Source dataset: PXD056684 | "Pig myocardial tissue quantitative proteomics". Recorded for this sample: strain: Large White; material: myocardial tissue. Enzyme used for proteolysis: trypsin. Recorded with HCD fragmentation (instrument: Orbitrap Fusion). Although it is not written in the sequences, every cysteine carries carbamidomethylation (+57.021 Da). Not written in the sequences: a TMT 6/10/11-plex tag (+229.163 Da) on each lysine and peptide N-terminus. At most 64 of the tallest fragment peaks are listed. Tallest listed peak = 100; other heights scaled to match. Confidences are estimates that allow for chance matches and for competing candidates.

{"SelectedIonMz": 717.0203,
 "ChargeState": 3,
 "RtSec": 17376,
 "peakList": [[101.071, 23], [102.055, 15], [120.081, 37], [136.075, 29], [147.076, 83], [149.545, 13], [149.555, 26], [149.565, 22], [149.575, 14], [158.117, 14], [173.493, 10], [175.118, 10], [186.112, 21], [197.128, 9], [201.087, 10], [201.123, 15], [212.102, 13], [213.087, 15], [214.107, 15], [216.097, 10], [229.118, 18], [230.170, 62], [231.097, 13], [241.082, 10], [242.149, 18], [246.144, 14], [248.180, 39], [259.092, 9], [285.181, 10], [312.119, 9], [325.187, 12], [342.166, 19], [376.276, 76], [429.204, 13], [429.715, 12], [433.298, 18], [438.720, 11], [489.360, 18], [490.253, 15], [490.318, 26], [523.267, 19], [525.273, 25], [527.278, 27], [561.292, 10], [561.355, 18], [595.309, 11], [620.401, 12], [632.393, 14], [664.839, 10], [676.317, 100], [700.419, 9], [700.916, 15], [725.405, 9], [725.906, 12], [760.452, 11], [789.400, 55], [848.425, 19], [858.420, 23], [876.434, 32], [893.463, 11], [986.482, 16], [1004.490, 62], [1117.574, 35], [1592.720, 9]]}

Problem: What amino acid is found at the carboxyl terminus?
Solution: Q (glutamine).

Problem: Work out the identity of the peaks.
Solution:
imm. Q: 101.071
imm. E: 102.055
y(1): 147.076
y(2)-NH3: 229.118
intact tag: 230.170
y(2): 246.144
b(2): 490.253
b(3): 561.292
b(4): 676.317
b(5): 789.400
b(6)-H2O: 858.420
b(6): 876.434
b(7)-H2O: 986.482
b(7): 1004.490
b(8): 1117.574

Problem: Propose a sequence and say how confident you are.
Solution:
#1 MEADLSQLQTEVEEAVQ (confidence 99%)

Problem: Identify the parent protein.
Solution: Myosin-7 (MYH7, P79293), residues 1730 to 1746; the same sequence is also encoded elsewhere (other genes: 8).

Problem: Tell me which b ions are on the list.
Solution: b2, b3, b4, b5, b6, b7 and b8.